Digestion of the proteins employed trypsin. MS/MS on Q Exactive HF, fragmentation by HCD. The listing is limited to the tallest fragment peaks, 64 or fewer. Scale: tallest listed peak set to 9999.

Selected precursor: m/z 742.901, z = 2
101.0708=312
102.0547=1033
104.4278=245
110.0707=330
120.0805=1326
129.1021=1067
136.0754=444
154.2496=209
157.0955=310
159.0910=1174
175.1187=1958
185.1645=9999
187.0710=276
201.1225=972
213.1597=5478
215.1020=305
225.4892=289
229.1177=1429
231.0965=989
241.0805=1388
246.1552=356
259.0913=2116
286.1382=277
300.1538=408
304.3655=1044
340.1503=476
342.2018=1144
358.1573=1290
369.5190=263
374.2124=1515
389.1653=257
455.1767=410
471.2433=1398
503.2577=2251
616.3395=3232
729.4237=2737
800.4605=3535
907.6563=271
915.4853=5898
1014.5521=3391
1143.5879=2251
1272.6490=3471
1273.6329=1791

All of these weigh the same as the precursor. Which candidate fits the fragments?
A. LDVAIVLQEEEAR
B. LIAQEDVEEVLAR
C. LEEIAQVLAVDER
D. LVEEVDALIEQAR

Answer: D

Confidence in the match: high, 99%
Peak labels:
| m/z | ion |
|---|---|
| 101.0708 | imm. Q |
| 102.0547 | imm. E |
| 175.1187 | y1 |
| 185.1645 | a2 |
| 187.0710 | DA internal |
| 201.1225 | VE-CO internal |
| 213.1597 | b2 |
| 215.1020 | VD internal |
| 229.1177 | VE internal |
| 231.0965 | EE-CO internal |
| 241.0805 | EE-H2O internal |
| 246.1552 | y2 |
| 259.0913 | EE internal |
| 286.1382 | VDA internal |
| 300.1538 | DAL internal |
| 340.1503 | VEE-H2O internal |
| 342.2018 | b3 |
| 358.1573 | VEE internal |
| 374.2124 | y3 |
| 471.2433 | b4 |
| 503.2577 | y4 |
| 616.3395 | y5 |
| 729.4237 | y6 |
| 800.4605 | y7 |
| 915.4853 | y8 |
| 1014.5521 | y9 |
| 1143.5879 | y10 |
| 1272.6490 | y11 |